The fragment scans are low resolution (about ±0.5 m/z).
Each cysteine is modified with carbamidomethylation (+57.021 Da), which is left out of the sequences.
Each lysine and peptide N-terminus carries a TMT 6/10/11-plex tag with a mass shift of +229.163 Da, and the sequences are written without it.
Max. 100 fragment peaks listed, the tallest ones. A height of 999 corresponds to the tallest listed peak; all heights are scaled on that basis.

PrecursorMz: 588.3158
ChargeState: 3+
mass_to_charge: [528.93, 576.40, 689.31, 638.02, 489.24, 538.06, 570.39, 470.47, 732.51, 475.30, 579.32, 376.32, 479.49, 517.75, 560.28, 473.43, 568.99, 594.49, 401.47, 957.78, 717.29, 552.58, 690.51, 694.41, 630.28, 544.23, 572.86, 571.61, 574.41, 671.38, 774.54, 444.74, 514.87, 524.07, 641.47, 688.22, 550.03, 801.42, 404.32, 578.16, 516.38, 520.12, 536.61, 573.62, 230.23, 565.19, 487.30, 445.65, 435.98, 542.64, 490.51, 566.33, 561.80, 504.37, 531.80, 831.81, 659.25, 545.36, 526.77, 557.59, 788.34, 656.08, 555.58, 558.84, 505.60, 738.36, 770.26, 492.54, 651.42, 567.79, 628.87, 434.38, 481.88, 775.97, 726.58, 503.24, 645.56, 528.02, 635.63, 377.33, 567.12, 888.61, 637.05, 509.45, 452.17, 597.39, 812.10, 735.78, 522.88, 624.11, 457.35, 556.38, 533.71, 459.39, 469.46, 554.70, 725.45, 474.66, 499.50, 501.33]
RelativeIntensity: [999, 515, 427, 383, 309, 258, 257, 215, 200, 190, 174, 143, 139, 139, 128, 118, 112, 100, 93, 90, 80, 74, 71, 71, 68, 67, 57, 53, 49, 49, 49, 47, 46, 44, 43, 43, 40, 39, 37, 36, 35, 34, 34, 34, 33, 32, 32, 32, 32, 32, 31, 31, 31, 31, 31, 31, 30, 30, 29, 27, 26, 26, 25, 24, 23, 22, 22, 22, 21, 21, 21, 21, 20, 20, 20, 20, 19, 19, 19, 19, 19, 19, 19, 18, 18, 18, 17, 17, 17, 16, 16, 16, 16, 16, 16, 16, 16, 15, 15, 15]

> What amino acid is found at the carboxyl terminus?
R, that is, arginine.

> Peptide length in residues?
The peptide is 14 residues long.

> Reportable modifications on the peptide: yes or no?
No.

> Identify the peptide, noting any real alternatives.
DFPVISSVLSPCGR, probability 98%

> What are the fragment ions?
401.47 b5²⁺; 479.49 b7-H2O²⁺; 489.24 y4; 528.93 b8-H2O²⁺; 538.06 b8²⁺; 576.40 y5; 594.49 b9²⁺; 638.02 b10²⁺; 689.31 y6; 788.34 y7; 801.42 b5

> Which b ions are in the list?
b5, b8, b9 and b10.

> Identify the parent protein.
Eukaryotic translation initiation factor 2A (YGR054W, P53235), residues 31 to 44.

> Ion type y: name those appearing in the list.
y4, y5, y6 and y7.

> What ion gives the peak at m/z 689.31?
The ion y6 accounts for m/z 689.31: the last 6 residues (LSPCGR), charge 1+.